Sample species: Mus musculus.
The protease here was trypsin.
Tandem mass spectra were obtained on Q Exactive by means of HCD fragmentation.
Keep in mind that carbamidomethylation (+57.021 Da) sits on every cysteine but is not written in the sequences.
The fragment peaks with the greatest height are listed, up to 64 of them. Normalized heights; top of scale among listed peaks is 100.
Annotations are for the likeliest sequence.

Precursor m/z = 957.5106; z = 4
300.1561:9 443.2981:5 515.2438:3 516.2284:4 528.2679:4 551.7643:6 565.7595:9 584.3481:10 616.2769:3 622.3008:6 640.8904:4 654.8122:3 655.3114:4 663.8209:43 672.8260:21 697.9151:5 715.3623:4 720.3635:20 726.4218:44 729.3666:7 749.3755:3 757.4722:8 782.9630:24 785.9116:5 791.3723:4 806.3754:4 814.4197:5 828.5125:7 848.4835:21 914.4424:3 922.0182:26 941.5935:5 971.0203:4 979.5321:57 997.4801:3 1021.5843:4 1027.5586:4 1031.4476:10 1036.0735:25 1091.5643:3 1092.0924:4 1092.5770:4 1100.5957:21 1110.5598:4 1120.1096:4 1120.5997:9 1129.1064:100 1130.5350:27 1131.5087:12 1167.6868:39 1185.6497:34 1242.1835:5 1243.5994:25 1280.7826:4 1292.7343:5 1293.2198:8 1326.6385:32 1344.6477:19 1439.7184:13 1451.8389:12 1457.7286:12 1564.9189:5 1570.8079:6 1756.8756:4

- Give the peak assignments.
  300.16 internal-LGE, 443.30 y4, 515.24 b5, 516.23 b9²⁺, 565.76 b10²⁺, 584.35 y11²⁺, 622.30 b11²⁺, 640.89 y12²⁺, 663.82 b12-H2O²⁺, 672.83 b12²⁺, 697.92 y13²⁺, 720.36 b13-H2O²⁺, 726.42 y14²⁺, 729.37 b13²⁺, 757.47 y7, 782.96 y15²⁺, 785.91 b14²⁺, 814.42 b15²⁺, 828.51 y8, 848.48 y16²⁺, 922.02 y17²⁺, 941.59 y9, 971.02 y18-NH3²⁺, 979.53 y18²⁺, 1027.56 y19-NH3²⁺, 1031.45 b9, 1036.07 y19²⁺, 1092.09 y20-NH3²⁺, 1100.60 y20²⁺, 1120.11 y21-H2O²⁺, 1120.60 y21-NH3²⁺, 1129.11 y21²⁺, 1167.69 y11, 1185.65 y22²⁺, 1242.18 y23²⁺, 1243.60 b11, 1280.78 y12, 1326.64 b12-H2O, 1344.65 b12, 1439.72 b13-H2O, 1451.84 y14, 1457.73 b13, 1564.92 y15, 1570.81 b14, 1756.88 b16

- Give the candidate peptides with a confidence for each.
  * SELNAYSHEVITILGEIDFMLGNLPELASARPAKK (99%)

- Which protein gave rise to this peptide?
  Aldehyde dehydrogenase family 3 member A2 (Aldh3a2, P47740), residues 52 to 86; number of other genes with the same peptide: 2.

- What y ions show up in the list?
  y4, y7, y8, y9, y11, y12, y13, y14, y15, y16, y17, y18, y19, y20, y21, y22 and y23.

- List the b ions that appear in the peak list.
  b5, b9, b10, b11, b12, b13, b14, b15 and b16.

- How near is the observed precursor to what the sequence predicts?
  Using the theoretical m/z of 957.5067, one obtains an error of +4.1 ppm.